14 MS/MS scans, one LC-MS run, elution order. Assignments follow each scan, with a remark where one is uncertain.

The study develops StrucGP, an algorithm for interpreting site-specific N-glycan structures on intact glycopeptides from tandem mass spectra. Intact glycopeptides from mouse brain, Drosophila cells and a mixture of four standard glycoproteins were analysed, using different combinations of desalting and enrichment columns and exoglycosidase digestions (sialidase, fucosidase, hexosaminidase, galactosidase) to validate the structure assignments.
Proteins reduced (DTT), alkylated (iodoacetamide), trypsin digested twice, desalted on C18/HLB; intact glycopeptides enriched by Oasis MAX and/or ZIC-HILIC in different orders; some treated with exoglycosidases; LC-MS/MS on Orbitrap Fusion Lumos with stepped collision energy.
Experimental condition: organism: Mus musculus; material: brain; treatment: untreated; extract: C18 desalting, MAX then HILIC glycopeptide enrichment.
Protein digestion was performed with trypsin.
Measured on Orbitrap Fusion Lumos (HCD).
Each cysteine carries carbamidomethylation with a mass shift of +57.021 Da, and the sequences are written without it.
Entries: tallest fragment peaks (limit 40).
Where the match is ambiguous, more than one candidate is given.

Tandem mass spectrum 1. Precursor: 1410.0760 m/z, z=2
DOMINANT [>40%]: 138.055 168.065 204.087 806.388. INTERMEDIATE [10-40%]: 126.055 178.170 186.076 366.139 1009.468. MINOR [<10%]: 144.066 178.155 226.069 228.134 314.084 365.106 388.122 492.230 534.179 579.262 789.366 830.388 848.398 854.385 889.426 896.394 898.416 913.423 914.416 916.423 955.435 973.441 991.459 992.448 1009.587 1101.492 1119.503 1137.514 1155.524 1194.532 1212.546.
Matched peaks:
- y4, 492.23
- y5, 579.26
- b2, 228.13
- oxonium HexNAc fragment, 138.06
- oxonium HexNAc fragment, 144.07
- oxonium HexNAc-2H2O, 168.07
- oxonium HexNAc-H2O, 186.08
- oxonium HexNAc, 204.09
- oxonium HexHexNAc, 366.14
- Y0, 806.39
- Y1, 1009.47
- Y1+Fuc, 1155.52
- Y2, 1212.55
Candidate sequences:
#1 NISSEEK with an N-glycan of about 2013 Da, composition not settled, probability 0.90
Neutral mass: 2818.137 Da

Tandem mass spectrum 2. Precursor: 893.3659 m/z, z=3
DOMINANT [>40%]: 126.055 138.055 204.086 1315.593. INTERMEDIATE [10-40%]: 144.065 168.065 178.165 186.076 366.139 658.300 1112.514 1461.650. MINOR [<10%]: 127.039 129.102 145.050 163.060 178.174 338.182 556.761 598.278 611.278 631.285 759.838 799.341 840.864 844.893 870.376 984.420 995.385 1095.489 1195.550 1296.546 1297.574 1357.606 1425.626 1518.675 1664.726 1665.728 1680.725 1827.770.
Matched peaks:
- y2, 338.18
- y6, 799.34
- y7, 870.38
- y8, 984.42
- oxonium HexNAc fragment, 138.06
- oxonium HexNAc fragment, 144.07
- oxonium HexNAc-2H2O, 168.07
- oxonium HexNAc-H2O, 186.08
- oxonium HexNAc, 204.09
- oxonium HexHexNAc, 366.14
- Y0++, 556.76
- Y1++, 658.30
- Y2++, 759.84
- Y3++, 840.86
- Y0, 1112.51
- Y1, 1315.59
- Y1+Fuc, 1461.65
- Y2, 1518.68
- Y2+Fuc, 1664.73
- Y3, 1680.73
- Y2+Fuc isotope, 1665.73
Candidate sequences:
#1 KN(+1565.56)ASNMEYR, probability 0.90
Molecular formula: C105H172N18O60S
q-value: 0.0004
Neutral mass: 2677.076 Da
Order not fixed by the main ion series: S4-E7, Y8-R9

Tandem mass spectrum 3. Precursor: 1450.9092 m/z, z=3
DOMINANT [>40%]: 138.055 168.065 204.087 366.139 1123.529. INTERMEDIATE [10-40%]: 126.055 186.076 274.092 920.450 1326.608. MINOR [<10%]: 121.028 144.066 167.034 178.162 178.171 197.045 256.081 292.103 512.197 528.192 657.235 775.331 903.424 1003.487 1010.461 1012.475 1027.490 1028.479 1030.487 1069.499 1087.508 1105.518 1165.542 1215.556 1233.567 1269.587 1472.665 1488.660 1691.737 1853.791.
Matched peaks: nothing assigned
Candidate sequences: no peptide assigned
Neutral mass: 4349.706 Da

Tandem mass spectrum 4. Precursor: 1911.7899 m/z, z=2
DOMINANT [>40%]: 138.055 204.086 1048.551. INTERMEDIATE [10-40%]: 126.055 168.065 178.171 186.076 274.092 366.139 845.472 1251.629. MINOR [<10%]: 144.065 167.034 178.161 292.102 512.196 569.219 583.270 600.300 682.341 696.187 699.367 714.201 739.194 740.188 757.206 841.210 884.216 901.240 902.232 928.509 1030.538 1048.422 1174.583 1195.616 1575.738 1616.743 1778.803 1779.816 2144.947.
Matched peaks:
- b6, 600.30
- b7, 699.37
- b6-NH3, 583.27
- b7-NH3, 682.34
- oxonium HexNAc fragment, 138.06
- oxonium HexNAc fragment, 144.07
- oxonium HexNAc-2H2O, 168.07
- oxonium HexNAc-H2O, 186.08
- oxonium HexNAc, 204.09
- oxonium NeuAc-H2O, 274.09
- oxonium NeuAc, 292.10
- oxonium HexHexNAc, 366.14
- oxonium HexHexNAcFuc, 512.20
- Y0, 845.47
- Y1, 1048.55
- Y2, 1251.63
- Y4, 1575.74
Candidate sequences:
#1 ANATIEVK with an N-glycan of about 2977 Da, composition not settled, probability 0.90
Neutral mass: 3821.565 Da

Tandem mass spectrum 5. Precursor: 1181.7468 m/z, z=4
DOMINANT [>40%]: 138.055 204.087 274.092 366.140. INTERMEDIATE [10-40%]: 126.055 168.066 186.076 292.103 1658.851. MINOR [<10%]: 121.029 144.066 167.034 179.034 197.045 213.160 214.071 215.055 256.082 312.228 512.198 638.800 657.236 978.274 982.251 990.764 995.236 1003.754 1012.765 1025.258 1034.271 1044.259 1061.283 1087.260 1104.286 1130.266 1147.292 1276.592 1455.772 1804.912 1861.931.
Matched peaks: nothing assigned
Candidate sequences: unassigned
Neutral mass: 4722.958 Da

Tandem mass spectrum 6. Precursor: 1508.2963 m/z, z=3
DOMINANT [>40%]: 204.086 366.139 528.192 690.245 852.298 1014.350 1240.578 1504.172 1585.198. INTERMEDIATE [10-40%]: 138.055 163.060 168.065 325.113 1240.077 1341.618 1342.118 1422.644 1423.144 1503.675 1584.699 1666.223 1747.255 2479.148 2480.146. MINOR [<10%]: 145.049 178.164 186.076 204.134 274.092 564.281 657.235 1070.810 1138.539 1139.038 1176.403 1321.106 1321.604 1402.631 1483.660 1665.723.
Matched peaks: nothing assigned
Candidate sequences: not identified
Neutral mass: 4521.867 Da

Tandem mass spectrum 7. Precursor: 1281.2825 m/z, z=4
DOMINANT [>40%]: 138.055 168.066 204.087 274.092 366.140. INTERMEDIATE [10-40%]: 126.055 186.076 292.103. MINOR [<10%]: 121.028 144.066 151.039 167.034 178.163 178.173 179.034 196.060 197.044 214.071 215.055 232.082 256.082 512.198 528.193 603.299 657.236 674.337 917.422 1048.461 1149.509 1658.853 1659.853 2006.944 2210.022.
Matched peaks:
- y5, 603.30
- y6, 674.34
- y8, 917.42
- y9, 1048.46
- y10, 1149.51
- oxonium HexNAc fragment, 138.06
- oxonium HexNAc fragment, 144.07
- oxonium HexNAc-2H2O, 168.07
- oxonium HexNAc-H2O, 186.08
- oxonium HexNAc, 204.09
- oxonium HexHexNAc, 366.14
- oxonium HexHexNAcFuc, 512.20
- oxonium Hex2HexNAc, 528.19
- Y0, 2006.94
- Y1, 2210.02
Candidate sequences:
#1 AVISMLNETMNEAPEETK, glycosylated (about 3115 Da of glycan, composition uncertain), probability 0.90
Neutral mass: 5121.101 Da

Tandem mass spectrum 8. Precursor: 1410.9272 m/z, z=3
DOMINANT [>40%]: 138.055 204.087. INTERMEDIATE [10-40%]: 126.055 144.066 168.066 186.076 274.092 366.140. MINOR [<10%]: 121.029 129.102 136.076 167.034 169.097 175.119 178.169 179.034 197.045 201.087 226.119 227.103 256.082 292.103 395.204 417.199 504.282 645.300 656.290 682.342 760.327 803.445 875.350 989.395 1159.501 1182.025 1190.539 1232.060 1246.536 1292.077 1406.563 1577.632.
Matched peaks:
- y1, 175.12
- y3, 395.20
- y5, 645.30
- y6, 760.33
- y7, 875.35
- y8, 989.40
- y10, 1159.50
- y11, 1246.54
- y12, 1406.56
- y14, 1577.63
- b4, 504.28
- b6, 803.45
- oxonium HexNAc fragment, 138.06
- oxonium HexNAc fragment, 144.07
- oxonium HexNAc-2H2O, 168.07
- oxonium HexNAc-H2O, 186.08
- oxonium HexNAc, 204.09
- oxonium HexHexNAc, 366.14
- Y0++, 1190.54
- Y1++, 1292.08
- imm(Y), 136.08
Candidate sequences:
#1 FKLDWLGNCSGLNDDSYGYR carrying about 1851 Da of N-glycan of unsettled composition, probability 0.90
Neutral mass: 4229.760 Da

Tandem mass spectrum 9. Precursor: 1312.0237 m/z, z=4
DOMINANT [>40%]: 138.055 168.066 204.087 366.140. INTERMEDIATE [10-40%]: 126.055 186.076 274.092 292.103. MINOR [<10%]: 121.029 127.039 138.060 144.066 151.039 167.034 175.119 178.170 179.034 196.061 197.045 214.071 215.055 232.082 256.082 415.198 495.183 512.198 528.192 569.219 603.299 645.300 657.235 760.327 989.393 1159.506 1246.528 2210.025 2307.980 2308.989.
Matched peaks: nothing assigned
Candidate sequences: no peptide assigned
Neutral mass: 5244.066 Da

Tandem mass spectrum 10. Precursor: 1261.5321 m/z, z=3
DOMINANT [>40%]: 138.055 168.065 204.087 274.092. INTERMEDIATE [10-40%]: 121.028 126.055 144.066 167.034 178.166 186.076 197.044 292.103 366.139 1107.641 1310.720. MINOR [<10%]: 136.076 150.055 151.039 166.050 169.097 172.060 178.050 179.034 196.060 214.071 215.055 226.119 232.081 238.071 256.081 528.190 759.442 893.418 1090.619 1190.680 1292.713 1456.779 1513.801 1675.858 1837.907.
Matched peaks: nothing assigned
Candidate sequences: not identified
Neutral mass: 3781.574 Da

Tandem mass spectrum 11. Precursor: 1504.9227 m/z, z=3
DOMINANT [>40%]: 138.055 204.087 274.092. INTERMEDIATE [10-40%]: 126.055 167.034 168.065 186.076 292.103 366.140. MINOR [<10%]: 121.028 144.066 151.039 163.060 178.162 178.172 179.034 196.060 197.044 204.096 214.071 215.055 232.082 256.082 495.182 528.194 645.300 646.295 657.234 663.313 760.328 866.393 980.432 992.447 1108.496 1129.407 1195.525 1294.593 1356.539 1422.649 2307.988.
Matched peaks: nothing assigned
Candidate sequences: none found
Neutral mass: 4511.746 Da

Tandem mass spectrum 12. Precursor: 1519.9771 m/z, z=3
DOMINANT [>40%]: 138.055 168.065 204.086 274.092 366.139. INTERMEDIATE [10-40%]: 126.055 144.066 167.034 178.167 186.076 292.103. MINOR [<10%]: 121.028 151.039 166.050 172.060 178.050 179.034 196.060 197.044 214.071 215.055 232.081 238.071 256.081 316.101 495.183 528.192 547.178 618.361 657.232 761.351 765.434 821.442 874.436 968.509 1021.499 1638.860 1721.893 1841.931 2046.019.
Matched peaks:
- y5, 618.36
- y6, 765.43
- b7, 761.35
- b8, 874.44
- b9, 1021.50
- oxonium HexNAc fragment, 138.06
- oxonium HexNAc fragment, 144.07
- oxonium HexNAc-2H2O, 168.07
- oxonium HexNAc-H2O, 186.08
- oxonium HexNAc, 204.09
- oxonium NeuAc-H2O, 274.09
- oxonium NeuAc, 292.10
- oxonium HexHexNAc, 366.14
- oxonium Hex2HexNAc, 528.19
- oxonium HexHexNAcNeuAc, 657.23
- Y0, 1638.86
- Y1, 1841.93
Candidate sequences:
#1 MTQESALIFPFLNK, glycosylated (about 2919 Da of glycan, composition uncertain), probability 0.90
Neutral mass: 4556.909 Da

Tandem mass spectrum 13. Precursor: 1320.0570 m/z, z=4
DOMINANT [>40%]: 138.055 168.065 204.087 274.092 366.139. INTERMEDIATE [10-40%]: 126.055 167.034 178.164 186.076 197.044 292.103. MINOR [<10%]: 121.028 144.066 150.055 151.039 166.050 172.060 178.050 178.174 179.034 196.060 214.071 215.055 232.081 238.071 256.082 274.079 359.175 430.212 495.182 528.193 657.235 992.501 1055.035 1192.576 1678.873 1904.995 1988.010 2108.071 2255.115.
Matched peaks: nothing assigned
Candidate sequences: none found
Neutral mass: 5276.199 Da

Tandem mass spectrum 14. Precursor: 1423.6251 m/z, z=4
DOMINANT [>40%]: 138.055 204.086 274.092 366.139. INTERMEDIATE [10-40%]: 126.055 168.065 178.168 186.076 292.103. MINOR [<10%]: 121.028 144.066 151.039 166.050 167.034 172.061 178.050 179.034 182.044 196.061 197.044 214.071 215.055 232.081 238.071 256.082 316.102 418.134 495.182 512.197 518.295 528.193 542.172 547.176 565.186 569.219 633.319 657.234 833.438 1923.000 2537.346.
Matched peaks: nothing assigned
Candidate sequences: unidentified
Neutral mass: 5690.471 Da